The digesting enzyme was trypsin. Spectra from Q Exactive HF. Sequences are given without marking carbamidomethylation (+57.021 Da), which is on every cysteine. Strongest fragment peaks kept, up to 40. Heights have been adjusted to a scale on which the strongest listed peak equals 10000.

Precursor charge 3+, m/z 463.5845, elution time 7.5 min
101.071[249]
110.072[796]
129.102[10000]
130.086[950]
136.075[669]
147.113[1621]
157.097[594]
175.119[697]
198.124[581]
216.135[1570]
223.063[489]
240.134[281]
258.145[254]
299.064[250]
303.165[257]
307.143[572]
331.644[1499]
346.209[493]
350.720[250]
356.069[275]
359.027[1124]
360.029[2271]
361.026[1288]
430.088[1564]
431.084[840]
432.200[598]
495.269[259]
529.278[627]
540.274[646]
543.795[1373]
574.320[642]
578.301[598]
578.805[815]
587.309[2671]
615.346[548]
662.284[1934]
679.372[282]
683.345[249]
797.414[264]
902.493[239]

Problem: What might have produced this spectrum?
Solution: SKSPSAEKEVAQK - near certain

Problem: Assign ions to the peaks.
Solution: [(101.071, "imm Q"), (129.102, "y1-H2O+"), (130.086, "y1-NH3+"), (147.113, "y1+"), (198.124, "b2-H2O+"), (216.135, "b2+"), (258.145, "y2-NH3+"), (303.165, "b3+"), (346.209, "y3+"), (495.269, "y9++"), (540.274, "b6-H2O+"), (543.795, "y10++"), (574.320, "y5+"), (578.301, "y11-H2O++"), (578.805, "y11-NH3++"), (587.309, "y11++"), (797.414, "b8-H2O+"), (902.493, "y8+")]

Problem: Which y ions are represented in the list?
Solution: y1, y3, y5, y8, y9, y10 and y11.

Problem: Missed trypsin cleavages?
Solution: 2, after K2 and K8.

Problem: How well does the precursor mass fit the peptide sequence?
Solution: Referenced to the computed m/z of 463.5842, the error is +0.7 ppm.